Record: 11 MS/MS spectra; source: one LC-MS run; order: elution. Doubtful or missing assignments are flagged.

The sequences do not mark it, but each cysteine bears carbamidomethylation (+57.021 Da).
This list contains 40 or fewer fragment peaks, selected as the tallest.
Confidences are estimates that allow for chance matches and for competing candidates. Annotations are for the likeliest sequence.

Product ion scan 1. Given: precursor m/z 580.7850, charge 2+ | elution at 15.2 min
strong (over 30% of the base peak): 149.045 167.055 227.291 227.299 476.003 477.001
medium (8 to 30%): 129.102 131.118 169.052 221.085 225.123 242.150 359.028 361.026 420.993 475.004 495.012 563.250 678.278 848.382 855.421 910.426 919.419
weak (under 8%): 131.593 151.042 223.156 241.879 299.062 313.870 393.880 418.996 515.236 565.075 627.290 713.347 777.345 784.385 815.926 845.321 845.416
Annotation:
919.419 → y9
242.150 → b2
129.102 → y1-H2O
848.382 → y8
855.421 → y9-CH4SO
225.123 → b2-NH3
563.250 → y5
678.278 → y6
777.345 → y7
784.385 → y8-CH4SO
713.347 → y7-CH4SO
515.236 → y10-H2O++
Best hit: LQAAVDGPM[+15.9949]DK (confidence 0.90)
Modified residues: oxidation on M9 | Calculated monoisotopic mass: 1159.5543 Da | Taxon: Homo sapiens | Residues the ladder does not order: L1-Q2, G7-K11

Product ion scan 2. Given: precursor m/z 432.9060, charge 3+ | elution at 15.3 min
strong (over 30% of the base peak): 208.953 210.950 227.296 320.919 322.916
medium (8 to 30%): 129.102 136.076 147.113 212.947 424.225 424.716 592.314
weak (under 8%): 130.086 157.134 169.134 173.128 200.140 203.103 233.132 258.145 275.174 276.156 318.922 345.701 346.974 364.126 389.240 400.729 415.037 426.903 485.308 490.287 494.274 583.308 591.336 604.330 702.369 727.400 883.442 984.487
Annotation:
129.102 → y1-H2O
136.076 → Y immonium
592.314 → y10++
147.113 → y1
984.487 → y8
591.336 → y5
276.156 → y2
702.369 → y6-H2O
258.145 → y2-H2O
490.287 → y4
157.134 → a2
130.086 → y1-NH3
389.240 → y3
583.308 → y10-H2O++
426.903 → precursor-H2O+++
883.442 → y7
Best hit: LAKTYETTLEK (confidence 0.99)
Modified residues: none | Calculated monoisotopic mass: 1295.6973 Da | Taxon: Homo sapiens | Residues the ladder does not order: A2-K3, Y5-E6

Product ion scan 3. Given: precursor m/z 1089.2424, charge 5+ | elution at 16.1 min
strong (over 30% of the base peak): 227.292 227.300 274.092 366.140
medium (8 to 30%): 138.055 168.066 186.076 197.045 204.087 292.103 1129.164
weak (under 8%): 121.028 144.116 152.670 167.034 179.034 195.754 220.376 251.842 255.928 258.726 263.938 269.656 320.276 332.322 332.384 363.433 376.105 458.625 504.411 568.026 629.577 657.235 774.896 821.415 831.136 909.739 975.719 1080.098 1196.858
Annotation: none made
Best hit: unknown

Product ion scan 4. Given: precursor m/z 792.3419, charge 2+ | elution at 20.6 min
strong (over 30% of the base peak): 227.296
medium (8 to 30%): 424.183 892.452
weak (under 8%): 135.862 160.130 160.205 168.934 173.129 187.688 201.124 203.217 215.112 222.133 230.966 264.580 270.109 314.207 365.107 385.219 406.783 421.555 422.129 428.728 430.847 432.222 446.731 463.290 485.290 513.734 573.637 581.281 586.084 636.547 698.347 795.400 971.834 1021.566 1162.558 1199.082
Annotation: none made
Best hit: no confident match

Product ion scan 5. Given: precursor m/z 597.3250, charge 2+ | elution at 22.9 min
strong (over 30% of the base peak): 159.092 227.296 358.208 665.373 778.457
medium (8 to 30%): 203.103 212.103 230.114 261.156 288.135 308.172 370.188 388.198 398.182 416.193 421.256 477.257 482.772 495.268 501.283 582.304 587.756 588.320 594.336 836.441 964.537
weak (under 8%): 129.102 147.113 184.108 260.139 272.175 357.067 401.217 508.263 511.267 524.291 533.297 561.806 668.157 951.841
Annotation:
665.373 → y6
778.457 → y7
358.208 → y3
159.092 → W immonium
964.537 → y8
495.268 → y4
594.336 → y5
482.772 → y8++
230.114 → b3
588.320 → precursor-H2O++
288.135 → int(TW)
582.304 → b6-H2O
398.182 → b4-H2O
836.441 → b8
477.257 → y4-H2O
308.172 → int(AVH)
416.193 → b4
388.198 → a4
212.103 → b3-H2O
421.256 → int(LAVH)
261.156 → y2
511.267 → b5-H2O
524.291 → y9-H2O++
260.139 → int(TW-CO)
533.297 → y9++
401.217 → int(TWL)
147.113 → y1
129.102 → y1-H2O
561.806 → y10++
Best hit: AGTWLAVHPNK (confidence 0.99)
Modified residues: none | Calculated monoisotopic mass: 1192.6353 Da | Taxon: Homo sapiens | Residues the ladder does not order: none

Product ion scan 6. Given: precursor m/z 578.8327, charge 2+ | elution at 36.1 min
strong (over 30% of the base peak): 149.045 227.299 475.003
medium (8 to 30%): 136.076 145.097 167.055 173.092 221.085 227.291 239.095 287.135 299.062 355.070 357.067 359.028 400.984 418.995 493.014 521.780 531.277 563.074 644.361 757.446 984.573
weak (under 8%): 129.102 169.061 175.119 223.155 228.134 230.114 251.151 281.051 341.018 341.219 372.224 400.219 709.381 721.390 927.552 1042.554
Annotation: none made
Best hit: unknown

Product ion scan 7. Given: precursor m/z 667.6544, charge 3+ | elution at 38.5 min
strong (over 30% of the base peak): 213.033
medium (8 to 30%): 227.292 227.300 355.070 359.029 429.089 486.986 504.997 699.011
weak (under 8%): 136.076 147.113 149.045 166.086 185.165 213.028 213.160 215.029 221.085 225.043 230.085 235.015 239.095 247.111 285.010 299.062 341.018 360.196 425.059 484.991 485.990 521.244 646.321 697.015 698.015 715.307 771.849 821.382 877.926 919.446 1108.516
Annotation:
247.111 → b2
877.926 → y16++
771.849 → y14++
821.382 → y15++
360.196 → b3
715.307 → y13++
147.113 → y1
646.321 → precursor-CH4SO+++
Best hit: VM[+15.9949]IVITDGESHDSPDLEK (confidence 0.90)
Modified residues: oxidation on M2 | Calculated monoisotopic mass: 1999.9408 Da | Taxon: Homo sapiens | Residues the ladder does not order: V1-M2, T6-E17

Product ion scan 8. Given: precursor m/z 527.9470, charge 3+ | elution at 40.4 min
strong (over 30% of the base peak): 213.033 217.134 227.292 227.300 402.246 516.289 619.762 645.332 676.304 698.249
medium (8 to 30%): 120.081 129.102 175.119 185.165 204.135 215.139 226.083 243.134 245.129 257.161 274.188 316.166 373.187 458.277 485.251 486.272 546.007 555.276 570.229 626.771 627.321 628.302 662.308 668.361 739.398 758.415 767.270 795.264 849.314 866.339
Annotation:
555.276 → y5
668.361 → y6
485.251 → b4
739.398 → y7
129.102 → y1-H2O
Best hit: HIYAISSAALSASYK (confidence 0.90)
Modified residues: none | Calculated monoisotopic mass: 1580.8199 Da | Taxon: Homo sapiens | Residues the ladder does not order: H1-A4, I5-A8, S11-K15

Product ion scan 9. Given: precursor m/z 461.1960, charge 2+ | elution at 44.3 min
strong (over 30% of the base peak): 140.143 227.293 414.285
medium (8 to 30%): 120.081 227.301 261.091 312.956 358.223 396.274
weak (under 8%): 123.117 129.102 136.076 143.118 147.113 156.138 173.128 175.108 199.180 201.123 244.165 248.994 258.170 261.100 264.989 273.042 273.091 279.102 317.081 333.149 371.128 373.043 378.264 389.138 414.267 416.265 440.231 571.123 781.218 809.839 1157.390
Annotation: none made
Best hit: none found

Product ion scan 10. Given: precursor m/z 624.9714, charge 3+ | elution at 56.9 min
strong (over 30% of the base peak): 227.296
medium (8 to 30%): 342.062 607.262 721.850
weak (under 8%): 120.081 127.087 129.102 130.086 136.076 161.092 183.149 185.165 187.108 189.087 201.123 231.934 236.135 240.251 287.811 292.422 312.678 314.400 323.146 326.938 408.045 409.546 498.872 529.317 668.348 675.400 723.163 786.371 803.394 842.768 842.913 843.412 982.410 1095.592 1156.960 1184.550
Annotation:
721.850 → y11++
843.412 → y13++ 13C
136.076 → Y immonium
786.371 → y12++
120.081 → F immonium
189.087 → b2
842.913 → y13++
161.092 → a2
Best hit: TSLEDFYLDEERTVR (confidence 0.60)

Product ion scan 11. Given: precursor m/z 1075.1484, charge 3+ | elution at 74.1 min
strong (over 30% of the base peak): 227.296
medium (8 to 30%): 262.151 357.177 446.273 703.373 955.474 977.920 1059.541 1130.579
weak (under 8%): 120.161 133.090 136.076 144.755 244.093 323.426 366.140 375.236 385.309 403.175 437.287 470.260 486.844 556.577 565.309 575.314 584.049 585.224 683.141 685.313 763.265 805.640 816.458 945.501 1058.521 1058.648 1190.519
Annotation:
357.177 → b3
262.151 → y2
703.373 → y6
446.273 → y4
1059.541 → y9
1130.579 → y10
955.474 → b8
816.458 → y7
375.236 → y3
575.314 → y5
945.501 → y8
470.260 → b4
Best hit: IDQIEDLQDQLEDM[+15.9949]M[+15.9949]EDANEIQEALSR (confidence 0.90)
Modified residues: oxidation on M14 and oxidation on M15 | Calculated monoisotopic mass: 3222.4180 Da | Taxon: Homo sapiens | Residues the ladder does not order: I1-Q3, E5-Q8, D9-D17, S26-R27

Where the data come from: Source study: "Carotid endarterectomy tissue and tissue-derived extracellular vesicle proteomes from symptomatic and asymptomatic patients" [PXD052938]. Derived from Homo sapiens. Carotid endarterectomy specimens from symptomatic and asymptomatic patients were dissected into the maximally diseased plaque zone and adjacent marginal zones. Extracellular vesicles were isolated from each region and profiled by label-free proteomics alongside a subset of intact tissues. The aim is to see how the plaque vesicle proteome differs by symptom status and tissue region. The peptides come from proteins digested with trypsin. Acquisition details: instrument Orbitrap Exploris 480, fragmentation HCD.